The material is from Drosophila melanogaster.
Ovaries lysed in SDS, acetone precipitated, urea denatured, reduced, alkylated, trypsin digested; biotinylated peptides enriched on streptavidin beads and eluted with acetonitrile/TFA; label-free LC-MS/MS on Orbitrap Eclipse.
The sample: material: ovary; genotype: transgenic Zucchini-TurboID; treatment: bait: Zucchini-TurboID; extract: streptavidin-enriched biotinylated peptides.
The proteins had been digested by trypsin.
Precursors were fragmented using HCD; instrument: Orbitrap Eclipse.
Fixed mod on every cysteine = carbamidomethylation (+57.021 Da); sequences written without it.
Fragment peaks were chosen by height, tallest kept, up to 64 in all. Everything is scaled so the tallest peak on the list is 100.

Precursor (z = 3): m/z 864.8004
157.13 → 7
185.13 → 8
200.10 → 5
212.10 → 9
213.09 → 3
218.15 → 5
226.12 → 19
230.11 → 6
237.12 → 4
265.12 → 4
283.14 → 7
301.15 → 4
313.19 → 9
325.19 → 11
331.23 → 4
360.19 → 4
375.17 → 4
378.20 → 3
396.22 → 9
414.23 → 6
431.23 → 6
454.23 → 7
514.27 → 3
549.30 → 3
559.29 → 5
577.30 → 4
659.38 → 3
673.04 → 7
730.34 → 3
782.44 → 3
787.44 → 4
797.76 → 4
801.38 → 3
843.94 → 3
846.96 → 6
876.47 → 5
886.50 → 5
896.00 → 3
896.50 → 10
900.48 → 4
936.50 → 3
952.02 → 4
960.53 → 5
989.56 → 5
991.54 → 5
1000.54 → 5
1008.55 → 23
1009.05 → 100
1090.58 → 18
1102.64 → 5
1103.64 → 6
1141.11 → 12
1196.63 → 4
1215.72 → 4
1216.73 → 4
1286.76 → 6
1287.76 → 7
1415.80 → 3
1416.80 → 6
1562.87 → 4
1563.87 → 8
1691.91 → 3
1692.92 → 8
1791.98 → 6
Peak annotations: 157.13 is a2 | 185.13 is b2 | 218.15 is y2 | 283.14 is internal-AQT-H2O | 301.15 is internal-AQT | 313.19 is b3 | 325.19 is internal-PQV | 331.23 is y3 | 396.22 is b4-H2O | 414.23 is b4 | 454.23 is internal-PQVE | 549.30 is a5 | 559.29 is b5-H2O | 577.30 is b5 | 730.34 is internal-PQVEFE | 876.47 is y7 | 896.00 is y15(2+) | 989.56 is y8 | 1008.55 is y17(2+) | 1102.64 is y9 | 1103.64 is y9 13C | 1215.72 is y10 | 1216.73 is y10 13C | 1286.76 is y11 | 1287.76 is y11 13C | 1415.80 is y12 | 1416.80 is y12 13C | 1562.87 is y13 | 1691.91 is y14
Putative peptide: LAQTYPQVEFEALLIRCTQLAK
Confidence: almost certain
Could also be: n/a
Modifications: only the fixed ones; Mass error: +0.5 ppm; Share of listed intensity explained: 37%; Bonds covered: 15 of 21; From protein: Signal recognition particle subunit SRP72 (Srp72, Q5BHY9); Position in protein: 323-344; Observed mass: 2591.379 Da; Order taken from the database: L1-A2, P6-Q7, R16-Q19, A21-K22